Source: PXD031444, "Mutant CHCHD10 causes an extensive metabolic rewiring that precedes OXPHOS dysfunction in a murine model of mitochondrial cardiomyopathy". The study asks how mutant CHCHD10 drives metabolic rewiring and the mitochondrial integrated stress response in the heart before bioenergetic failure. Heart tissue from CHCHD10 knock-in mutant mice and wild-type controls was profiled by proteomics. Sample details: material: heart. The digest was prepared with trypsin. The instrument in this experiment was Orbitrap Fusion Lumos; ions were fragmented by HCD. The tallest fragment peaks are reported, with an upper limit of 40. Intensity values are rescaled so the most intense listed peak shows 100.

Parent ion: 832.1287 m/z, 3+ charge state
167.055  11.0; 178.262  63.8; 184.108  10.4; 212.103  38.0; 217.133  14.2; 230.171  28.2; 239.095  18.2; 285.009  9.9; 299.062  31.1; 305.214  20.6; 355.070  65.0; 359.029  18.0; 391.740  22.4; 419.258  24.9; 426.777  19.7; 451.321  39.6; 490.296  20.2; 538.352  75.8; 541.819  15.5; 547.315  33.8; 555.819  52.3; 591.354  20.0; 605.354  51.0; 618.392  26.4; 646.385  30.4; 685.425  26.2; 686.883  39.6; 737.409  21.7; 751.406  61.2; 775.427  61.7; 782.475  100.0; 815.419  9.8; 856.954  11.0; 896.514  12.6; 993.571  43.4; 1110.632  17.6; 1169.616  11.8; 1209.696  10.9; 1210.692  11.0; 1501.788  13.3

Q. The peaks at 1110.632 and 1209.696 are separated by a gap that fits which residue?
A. Spacing 99.064 -> valine (V), residue mass 99.068.

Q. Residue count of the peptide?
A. 13 residues.

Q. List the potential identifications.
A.
#1 [TMTpro]-K[TMTpro]DEEVYEPNPFSK[TMTpro] (0.99)

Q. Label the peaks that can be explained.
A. y4 782.475, y2 538.352, b7²⁺ 751.406, b4²⁺ 555.819, b5²⁺ 605.354, y6 993.571, b6²⁺ 686.883, y1 451.321, int. PN 212.103, y3 685.425, y4²⁺ 391.740, intact tag 305.214, b2²⁺ 426.777, b4 1110.632, y5 896.514, b5+i 1210.692, b9²⁺ 856.954, b5 1209.696, int. PN-CO 184.108